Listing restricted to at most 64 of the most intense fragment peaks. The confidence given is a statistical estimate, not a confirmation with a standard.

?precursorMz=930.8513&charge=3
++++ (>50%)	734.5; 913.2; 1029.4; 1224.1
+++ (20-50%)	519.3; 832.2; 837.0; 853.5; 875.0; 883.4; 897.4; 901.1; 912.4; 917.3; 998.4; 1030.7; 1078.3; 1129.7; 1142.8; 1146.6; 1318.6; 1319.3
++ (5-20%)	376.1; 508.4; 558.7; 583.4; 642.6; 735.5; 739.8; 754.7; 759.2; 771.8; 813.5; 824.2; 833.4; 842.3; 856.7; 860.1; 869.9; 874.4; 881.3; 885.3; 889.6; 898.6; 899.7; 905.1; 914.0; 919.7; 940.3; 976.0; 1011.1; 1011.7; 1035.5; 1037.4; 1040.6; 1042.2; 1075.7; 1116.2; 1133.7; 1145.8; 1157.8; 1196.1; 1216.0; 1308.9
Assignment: [+229.1629]-DYPEFRPSTALSATIAAQLAGILR (very high)
Modified residues: a TMT 6/10/11-plex tag on the N-terminus
Elemental formula: C123[13C]4H205N32[15N]O37
Theoretical neutral mass: 2789.5279 Da
Precursor mass error: +1.5 ppm
Intensity explained: 30%
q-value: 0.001
Protein's organism: Paratrimastix pyriformis
Precursor neutral mass: 2789.532 Da
Residues the ladder does not order: P3-E4, P7-T14, Q18-G21
Assigned peaks:
1029.4	y20^2+
1224.1	y23^2+
734.5	b4
883.4	b14^2+
912.4	y9
519.3	b6^2+
1011.1	b17^2+
940.3	b15^2+
1196.1	b21^2+
976.0	b16^2+
735.5	b4 isotope
1308.9	b23^2+
881.3	b5
1037.4	b6
508.4	b2

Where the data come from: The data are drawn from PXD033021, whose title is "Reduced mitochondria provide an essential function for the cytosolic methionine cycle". Organism(s): Paratrimastix pyriformis. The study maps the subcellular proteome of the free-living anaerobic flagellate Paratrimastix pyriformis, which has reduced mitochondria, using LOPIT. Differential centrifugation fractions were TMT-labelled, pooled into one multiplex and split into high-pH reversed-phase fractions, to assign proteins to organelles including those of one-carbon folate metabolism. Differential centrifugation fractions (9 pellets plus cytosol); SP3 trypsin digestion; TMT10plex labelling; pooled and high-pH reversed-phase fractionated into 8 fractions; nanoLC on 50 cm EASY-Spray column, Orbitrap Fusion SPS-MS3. The sample: material: cells; tmt channels: differential centrifugation subcellular fractions (LOPIT). The proteins had been digested by trypsin. Setup: Orbitrap Fusion, CID. Fragment m/z values are accurate only to about 0.5.